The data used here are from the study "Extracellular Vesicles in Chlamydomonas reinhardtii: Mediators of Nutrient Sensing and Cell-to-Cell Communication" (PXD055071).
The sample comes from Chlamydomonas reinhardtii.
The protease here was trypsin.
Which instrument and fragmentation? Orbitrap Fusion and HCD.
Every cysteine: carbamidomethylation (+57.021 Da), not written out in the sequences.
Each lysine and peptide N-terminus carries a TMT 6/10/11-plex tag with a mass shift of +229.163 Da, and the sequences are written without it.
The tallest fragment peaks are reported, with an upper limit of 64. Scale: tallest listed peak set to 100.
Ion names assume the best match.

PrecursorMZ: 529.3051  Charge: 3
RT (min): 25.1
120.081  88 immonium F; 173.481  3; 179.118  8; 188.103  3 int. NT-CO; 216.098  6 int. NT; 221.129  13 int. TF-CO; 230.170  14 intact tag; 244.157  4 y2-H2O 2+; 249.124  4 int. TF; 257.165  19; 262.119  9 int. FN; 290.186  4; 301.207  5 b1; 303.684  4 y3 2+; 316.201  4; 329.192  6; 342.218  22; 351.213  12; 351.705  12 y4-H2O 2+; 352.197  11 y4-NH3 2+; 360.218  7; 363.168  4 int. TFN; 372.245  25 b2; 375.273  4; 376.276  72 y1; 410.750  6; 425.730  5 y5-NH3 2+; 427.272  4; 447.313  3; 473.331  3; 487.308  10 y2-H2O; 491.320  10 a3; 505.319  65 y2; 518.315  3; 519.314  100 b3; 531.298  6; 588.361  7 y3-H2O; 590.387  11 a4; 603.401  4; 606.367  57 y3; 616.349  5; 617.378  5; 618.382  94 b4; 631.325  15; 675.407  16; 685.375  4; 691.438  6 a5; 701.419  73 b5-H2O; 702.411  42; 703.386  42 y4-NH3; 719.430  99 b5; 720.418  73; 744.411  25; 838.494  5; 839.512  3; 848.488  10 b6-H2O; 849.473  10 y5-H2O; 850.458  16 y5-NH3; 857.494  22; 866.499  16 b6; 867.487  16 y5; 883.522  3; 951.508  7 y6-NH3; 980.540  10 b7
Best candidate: AAFVTFNTEK
Confidence: secure
Modifications: only the fixed ones | Monoisotopic mass: 1584.8917 Da | Mass error: +1.1 ppm | From protein: Uncharacterized protein (CHLRE_10g456600v5, A0A2K3DBL0) | Protein's organism: Chlamydomonas reinhardtii | Residues whose order the peaks leave open: none